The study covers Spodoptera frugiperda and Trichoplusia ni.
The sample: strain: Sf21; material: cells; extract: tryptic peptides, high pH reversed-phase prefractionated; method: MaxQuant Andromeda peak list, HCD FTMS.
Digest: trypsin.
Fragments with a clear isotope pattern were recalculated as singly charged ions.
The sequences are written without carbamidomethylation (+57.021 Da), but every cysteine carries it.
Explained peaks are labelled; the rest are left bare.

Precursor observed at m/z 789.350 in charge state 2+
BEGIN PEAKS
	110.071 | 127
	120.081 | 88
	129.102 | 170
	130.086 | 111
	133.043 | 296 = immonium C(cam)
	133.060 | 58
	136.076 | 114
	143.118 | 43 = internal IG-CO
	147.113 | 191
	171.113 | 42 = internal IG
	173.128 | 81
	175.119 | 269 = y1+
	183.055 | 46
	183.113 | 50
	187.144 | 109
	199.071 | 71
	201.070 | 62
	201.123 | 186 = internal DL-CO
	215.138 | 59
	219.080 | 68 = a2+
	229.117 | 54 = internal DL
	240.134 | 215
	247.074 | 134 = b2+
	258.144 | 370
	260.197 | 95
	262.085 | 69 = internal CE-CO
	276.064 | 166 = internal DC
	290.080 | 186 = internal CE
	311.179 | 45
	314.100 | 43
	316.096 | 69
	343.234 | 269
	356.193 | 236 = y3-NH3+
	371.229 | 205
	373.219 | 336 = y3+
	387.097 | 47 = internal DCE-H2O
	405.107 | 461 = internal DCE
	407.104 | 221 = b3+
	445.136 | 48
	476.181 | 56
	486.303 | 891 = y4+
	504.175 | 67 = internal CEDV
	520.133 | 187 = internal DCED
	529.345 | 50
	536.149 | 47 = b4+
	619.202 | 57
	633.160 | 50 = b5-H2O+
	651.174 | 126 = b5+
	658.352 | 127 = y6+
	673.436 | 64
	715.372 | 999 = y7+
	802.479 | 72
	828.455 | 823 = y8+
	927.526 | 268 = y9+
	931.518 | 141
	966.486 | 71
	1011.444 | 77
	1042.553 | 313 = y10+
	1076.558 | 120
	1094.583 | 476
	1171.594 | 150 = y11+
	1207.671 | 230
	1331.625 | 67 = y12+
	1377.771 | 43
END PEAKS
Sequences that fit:
- MDCEDVIGGDLPTR [very high, 99%]
Bonds covered: 10 of 13
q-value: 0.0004
Measured neutral mass: 1576.685 Da